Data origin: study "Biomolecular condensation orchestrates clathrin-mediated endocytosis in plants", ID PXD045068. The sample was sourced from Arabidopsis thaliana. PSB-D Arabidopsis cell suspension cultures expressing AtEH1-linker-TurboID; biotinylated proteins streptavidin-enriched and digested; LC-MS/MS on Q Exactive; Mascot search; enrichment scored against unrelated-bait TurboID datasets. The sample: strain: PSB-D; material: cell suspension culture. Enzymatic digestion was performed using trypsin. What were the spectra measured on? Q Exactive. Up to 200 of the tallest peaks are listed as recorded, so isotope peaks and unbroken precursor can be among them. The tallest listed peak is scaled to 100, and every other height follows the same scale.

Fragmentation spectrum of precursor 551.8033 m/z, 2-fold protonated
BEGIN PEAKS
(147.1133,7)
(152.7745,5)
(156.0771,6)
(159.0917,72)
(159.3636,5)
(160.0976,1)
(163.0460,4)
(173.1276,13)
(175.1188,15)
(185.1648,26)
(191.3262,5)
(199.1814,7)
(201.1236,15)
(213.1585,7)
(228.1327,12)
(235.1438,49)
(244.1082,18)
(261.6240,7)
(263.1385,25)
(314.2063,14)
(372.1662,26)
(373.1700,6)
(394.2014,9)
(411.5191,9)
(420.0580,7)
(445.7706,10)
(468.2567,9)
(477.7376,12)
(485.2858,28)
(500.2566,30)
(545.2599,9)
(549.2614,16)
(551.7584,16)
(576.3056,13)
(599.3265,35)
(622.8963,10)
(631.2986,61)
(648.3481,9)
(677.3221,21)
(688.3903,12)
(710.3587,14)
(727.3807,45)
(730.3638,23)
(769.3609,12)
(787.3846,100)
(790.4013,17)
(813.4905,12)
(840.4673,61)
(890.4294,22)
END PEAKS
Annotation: 175.1188 y(1) +R, 485.2858 y(4) +PNV, 599.3265 y(5) +N, 727.3807 y(6) +Q, 840.4673 y(7) +I, 263.1385 b(2) +YV, 468.2567 y(4)-17, 710.3587 y(6)-17, 235.1438 a(2)
Sequences that fit:
- YVIQNPNVR (99%)
Mods: none
Precursor mass error: -0.9 ppm
Share of listed intensity explained: 29%
Bonds covered: 5 of 8
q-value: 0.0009
Precursor neutral mass: 1101.592 Da
Probable second peptide in the scan: AGWGVMTSHR, charge 2, m/z 551.27; its peaks: 372.1662 b(4), 500.2566 y(4), 631.2986 y(5), 730.3638 y(6), 787.3846 y(7)